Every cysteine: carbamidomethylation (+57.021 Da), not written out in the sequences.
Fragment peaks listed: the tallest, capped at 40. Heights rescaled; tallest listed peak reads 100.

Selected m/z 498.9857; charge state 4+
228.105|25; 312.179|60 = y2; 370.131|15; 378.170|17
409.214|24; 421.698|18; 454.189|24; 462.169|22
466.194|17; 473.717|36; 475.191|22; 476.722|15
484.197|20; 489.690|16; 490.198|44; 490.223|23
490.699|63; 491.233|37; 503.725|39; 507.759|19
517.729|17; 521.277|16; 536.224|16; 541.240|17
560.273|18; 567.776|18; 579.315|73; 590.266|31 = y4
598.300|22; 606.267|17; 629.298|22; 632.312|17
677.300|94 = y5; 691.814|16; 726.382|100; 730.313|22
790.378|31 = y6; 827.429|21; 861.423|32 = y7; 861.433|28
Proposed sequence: VEIHPM(+15.99)M(+15.99)YVALSYDHR (probable, 90%)
PTMs: oxidation on M6 and oxidation on M7; Calculated monoisotopic mass: 1991.9234 Da; Measured neutral mass: 1991.914 Da; Order taken from the database: V1-V9, Y13-D14, H15-R16

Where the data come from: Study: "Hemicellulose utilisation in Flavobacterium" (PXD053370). The sample is from Flavobacterium sp. F52. Sample details: material: whole cells; medium: minimal A medium with glucose. Digestion was done with trypsin. Acquisition was done on Orbitrap Fusion.